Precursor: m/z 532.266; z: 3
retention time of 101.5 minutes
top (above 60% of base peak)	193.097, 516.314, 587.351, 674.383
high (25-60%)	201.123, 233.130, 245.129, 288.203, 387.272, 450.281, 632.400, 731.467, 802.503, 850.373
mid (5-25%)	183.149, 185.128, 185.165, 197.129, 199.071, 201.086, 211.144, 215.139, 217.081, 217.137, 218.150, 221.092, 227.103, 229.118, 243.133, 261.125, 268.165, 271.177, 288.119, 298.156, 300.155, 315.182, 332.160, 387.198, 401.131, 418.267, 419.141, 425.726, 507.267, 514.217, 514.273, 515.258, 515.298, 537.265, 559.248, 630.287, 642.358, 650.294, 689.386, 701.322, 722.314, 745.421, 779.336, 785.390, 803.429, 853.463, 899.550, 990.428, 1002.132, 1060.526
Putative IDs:
- GYWKDEAASAEVLR | 0.99
Mods: none | Elemental formula: C71H107N19O23 | Intensity explained: 48% | Bonds covered: 10 of 13 | Source protein: Long-chain-fatty-acid--CoA ligase, putative (CT1156, Q8KD98) | Protein positions: 467-480 | Neutral mass: 1593.776 Da
Assigned peaks:
a2	193.097
int(EA)	201.086
int(EV-CO)	201.123
b2	221.092
int(EV)	229.118
y2-NH3	271.177
int(SAE)	288.119
y2	288.203
int(AEV)	300.155
int(WK)	315.182
y3	387.272
y4	516.314
int(WKDE)	559.248
y5	587.351
b5	650.294
y6	674.383
y7	745.421
b6	779.336
b7	850.373
b9-H2O	990.428
y10	1060.526

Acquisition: In terms of species, the sample is from Chlorobaculum tepidum TLS. Recorded for this sample: material: whole cell lysate; time: 40 hours post incubation. Proteolysis: trypsin. Fragmented by HCD.